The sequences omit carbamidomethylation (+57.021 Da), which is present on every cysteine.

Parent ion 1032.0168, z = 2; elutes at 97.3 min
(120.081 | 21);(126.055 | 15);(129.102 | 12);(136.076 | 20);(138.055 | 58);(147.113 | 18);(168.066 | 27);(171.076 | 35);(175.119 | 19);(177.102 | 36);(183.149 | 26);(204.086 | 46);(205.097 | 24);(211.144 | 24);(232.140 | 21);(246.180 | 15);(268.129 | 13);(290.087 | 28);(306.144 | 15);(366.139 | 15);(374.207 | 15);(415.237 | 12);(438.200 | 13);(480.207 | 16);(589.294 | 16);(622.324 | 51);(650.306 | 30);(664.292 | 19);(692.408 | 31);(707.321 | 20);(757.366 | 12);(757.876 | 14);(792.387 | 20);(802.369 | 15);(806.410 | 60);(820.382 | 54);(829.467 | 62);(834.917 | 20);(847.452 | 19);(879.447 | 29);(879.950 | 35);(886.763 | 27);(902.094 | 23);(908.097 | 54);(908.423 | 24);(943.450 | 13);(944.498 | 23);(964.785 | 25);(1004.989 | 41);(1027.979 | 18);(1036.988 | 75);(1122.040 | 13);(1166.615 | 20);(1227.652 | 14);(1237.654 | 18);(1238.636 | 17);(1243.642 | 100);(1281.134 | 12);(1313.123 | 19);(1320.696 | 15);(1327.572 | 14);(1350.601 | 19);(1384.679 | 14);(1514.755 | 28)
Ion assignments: y1 (147.113); y2 (246.180); y10 (1166.615); y11 (1237.654); y12 (1384.679); y15^2 (879.447); b2 (205.097); b3 (306.144); y1-H2O (129.102); y12-CH4SO (1320.696); y15-CH4SO^2 (847.452); a2 (177.102); imm(F) (120.081); imm(Y) (136.076); y15^2 M+1 (879.950)
Suggested sequence: GFTPLYM(ox)AAQENHLEVVK [very likely, 90%]
PTMs: oxidation on M7
Formula: C93H143N23O28S
Monoisotopic mass: 2062.0194 Da
Bond coverage: 7 of 17

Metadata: The sample analysed here came from Mus musculus. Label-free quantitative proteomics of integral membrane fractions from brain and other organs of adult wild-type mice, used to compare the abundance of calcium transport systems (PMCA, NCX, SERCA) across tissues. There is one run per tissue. Sample conditions: genotype: wild type; material: lung; extract: integral membrane fraction (carbonate-extracted); time: adult. Enzymatic digestion was performed using trypsin.